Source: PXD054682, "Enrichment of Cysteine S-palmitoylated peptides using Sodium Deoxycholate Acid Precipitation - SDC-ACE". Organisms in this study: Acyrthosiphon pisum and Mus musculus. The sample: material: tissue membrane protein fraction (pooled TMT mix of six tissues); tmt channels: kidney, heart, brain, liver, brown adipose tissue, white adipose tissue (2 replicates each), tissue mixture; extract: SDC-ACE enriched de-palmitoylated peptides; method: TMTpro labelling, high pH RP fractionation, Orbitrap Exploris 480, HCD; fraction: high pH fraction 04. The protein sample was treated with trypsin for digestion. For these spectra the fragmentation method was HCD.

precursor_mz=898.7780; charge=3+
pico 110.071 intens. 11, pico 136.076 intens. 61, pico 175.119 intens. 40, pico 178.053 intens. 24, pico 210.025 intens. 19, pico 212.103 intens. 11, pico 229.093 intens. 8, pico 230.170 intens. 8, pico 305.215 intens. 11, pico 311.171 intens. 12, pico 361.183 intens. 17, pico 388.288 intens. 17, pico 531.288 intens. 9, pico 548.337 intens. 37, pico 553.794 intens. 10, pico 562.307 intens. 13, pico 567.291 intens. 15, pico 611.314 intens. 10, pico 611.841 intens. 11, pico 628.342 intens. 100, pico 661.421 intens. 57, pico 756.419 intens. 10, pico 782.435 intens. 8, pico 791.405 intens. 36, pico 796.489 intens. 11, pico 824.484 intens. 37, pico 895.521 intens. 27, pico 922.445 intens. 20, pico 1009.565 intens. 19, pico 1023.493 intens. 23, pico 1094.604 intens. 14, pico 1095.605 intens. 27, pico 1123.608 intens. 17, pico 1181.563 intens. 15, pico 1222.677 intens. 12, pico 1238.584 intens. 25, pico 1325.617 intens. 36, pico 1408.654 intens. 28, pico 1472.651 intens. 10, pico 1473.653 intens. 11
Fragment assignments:
| m/z | ion |
|---|---|
| 136.076 | immonium Y |
| 175.119 | y1+ |
| 229.093 | int(NN) |
| 305.215 | intact tag |
| 361.183 | y3+ |
| 531.288 | y5+ |
| 548.337 | b2+ |
| 553.794 | b7-NH3++ |
| 562.307 | b7++ |
| 611.314 | y6-NH3+ |
| 611.841 | b8++ |
| 628.342 | y6+ |
| 661.421 | b3+ |
| 791.405 | y7+ |
| 796.489 | a4+ |
| 824.484 | b4+ |
| 895.521 | b5+ |
| 922.445 | y8+ |
| 1009.565 | b6+ |
| 1023.493 | y9+ |
| 1095.605 | a7+ |
| 1123.608 | b7+ |
| 1181.563 | y11+ |
| 1222.677 | b8+ |
| 1238.584 | y12+ |
| 1325.617 | y13+ |
| 1408.654 | y14-CH4SO+ |
| 1472.651 | y14+ |
| 1473.653 | y14+ isotope |
Candidates: {"K[TMTpro]DLYANNVM[Oxidation]SGGTTMYPGIADR": "high, 99%"}
Chemical formula: C109[13C]7H185N29[15N]2O38S2 | Mass error: +0.3 ppm | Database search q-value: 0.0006 | Source protein: Actin, alpha skeletal muscle (Acta1, P68134) | Taxon: Mus musculus | Measured neutral mass: 2693.312 Da | Order taken from the database: K1-D2, G12-T13, G18-I19, A20-D21